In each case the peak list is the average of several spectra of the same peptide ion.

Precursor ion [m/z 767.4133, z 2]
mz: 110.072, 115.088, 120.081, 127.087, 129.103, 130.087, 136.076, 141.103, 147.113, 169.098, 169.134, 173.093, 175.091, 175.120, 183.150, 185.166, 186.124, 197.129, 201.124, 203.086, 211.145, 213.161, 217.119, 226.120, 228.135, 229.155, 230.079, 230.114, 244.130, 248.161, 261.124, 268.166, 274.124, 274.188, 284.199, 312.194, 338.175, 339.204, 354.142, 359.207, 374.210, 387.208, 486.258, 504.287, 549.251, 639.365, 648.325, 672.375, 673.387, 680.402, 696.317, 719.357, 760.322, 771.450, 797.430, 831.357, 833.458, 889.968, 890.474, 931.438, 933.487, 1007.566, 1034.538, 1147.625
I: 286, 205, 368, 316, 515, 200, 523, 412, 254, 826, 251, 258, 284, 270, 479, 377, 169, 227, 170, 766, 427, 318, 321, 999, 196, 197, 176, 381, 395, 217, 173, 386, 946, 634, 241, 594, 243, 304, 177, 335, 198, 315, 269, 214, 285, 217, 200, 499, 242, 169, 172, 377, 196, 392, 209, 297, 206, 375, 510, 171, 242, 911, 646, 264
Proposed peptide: AMALLTTLAVADDTK
ID confidence: confident, 99%
Could also be: none
PTMs: none; Chemical formula: C66H116N16O23S; Calculated monoisotopic mass: 1532.8120 Da; Matched intensity: 27%
Matched peaks:
- y1, 147.113
- y2, 248.161
- y5, 549.251
- y6, 648.325
- y7, 719.357
- y9, 933.487
- y10, 1034.538
- y11, 1147.625
- b2, 203.086
- b3, 274.124
- b4, 387.208
- y1-18, 129.103
- y1-17, 130.087
- a2, 175.091
- a4, 359.207
- internal-LAV, 284.199

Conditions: The sample was obtained from Escherichia coli. Fragment ions were generated by HCD.